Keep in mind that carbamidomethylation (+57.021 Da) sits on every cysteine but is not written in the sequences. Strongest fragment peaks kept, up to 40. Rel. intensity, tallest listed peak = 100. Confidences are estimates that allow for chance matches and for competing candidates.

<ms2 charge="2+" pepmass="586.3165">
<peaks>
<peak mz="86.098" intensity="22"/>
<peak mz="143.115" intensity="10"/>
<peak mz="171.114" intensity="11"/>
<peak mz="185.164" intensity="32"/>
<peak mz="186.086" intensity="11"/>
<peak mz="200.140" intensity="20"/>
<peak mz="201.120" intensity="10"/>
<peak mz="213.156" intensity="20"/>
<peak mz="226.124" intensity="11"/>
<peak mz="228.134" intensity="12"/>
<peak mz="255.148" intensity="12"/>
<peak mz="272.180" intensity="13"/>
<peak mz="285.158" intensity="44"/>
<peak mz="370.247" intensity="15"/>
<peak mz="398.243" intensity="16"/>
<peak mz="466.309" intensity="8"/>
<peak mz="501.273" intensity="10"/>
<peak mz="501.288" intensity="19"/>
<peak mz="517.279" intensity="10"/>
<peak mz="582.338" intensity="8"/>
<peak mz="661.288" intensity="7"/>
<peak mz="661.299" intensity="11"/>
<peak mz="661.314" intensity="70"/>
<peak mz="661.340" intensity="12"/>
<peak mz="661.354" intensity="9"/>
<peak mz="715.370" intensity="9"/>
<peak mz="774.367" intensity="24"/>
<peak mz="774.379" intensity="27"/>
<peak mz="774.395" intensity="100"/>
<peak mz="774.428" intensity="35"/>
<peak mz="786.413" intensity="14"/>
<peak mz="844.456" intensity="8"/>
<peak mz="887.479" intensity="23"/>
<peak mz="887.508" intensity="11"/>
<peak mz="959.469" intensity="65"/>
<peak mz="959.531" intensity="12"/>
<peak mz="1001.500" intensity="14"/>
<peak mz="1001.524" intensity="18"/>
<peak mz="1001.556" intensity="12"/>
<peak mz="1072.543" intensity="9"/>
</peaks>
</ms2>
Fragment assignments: y6 at 774.395, y5 at 661.314, b3 at 285.158, y7 at 887.479, imm(L/I) at 86.098, NI-CO internal at 200.140, y8 at 1001.524, b4 at 398.243, a4 at 370.247, NI internal at 228.134, y2-NH3 at 255.148, b2 at 171.114, y4 at 501.273, a2 at 143.115, y9 at 1072.543
Top candidate: VANIICTQPR
Confidence in the match: very strong, 99%
Mods: only the fixed ones; Share of listed intensity explained: 49%; Cleavages seen: 6 of 9; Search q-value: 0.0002; Residues whose order the peaks leave open: T7-R10

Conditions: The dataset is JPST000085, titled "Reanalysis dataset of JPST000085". Material from Homo sapiens was analysed. Deep single-shot proteome profiling of a human induced pluripotent stem cell line using a two-meter monolithic silica C18 capillary column without prefractionation. There are no experimental groups; runs appear to be repeated analyses of three samples. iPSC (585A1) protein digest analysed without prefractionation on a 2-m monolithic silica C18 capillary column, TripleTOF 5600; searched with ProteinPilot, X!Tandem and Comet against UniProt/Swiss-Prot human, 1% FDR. Sample conditions: strain: 585A1 induced pluripotent stem cell line; material: cells. Cleaved with trypsin. Spectra were acquired on TripleTOF 5600.